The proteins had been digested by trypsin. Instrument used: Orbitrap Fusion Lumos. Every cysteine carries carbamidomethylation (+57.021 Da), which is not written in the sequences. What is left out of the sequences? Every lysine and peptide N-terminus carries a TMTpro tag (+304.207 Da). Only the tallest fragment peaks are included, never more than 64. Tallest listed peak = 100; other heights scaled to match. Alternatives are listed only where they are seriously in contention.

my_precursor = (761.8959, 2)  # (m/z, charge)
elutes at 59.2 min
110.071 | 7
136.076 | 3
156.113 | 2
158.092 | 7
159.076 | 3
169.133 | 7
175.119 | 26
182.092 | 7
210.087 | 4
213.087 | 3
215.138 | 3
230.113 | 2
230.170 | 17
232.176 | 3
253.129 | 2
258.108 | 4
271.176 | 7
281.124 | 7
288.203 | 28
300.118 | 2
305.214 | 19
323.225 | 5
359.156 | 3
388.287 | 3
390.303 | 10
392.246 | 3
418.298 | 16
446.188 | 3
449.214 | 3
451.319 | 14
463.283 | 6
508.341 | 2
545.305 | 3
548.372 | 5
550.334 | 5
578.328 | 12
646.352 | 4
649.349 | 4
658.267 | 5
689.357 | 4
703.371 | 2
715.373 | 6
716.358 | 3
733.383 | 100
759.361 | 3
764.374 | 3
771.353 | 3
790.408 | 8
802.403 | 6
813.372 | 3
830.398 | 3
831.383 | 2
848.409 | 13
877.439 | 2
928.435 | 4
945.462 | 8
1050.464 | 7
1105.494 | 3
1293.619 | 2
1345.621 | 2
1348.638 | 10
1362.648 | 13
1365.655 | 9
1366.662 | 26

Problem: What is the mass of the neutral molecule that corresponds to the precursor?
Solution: 1521.777 Da, from (m/z − 1.00728) × 2.

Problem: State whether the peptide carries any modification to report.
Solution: Yes, the peptide has deamidation on N4.

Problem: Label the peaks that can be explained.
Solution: {"y1": 175.119, "y2": 288.203, "y5": 545.305, "y6": 646.352, "y7": 733.383, "y8": 848.409, "y9": 945.462, "y10": 1105.494, "b1": 418.298, "b2": 578.328, "b4": 790.408, "b5": 877.439, "y1-NH3": 158.092, "y2-NH3": 271.176, "y7-H2O": 715.373, "y7-NH3": 716.358, "y8-H2O": 830.398, "y8-NH3": 831.383, "y9-NH3": 928.435, "a1": 390.303, "a2": 550.334, "int TG": 159.076, "int PN[Deamidated]": 213.087, "int TGA": 230.113, "int GAE": 258.108, "int PN[Deamidated]S": 300.118, "int TGAE": 359.156, "tag ion": 305.214}

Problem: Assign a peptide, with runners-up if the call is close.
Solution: {"LCPN[Deamidated]STGAEIR": "99%"}

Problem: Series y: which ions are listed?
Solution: y1, y2, y5, y6, y7, y8, y9 and y10.

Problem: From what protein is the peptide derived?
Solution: 26S proteasome regulatory subunit 7 (Psmc2, P46471), residues 376 to 386.

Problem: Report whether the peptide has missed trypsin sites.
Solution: Missed cleavages: none.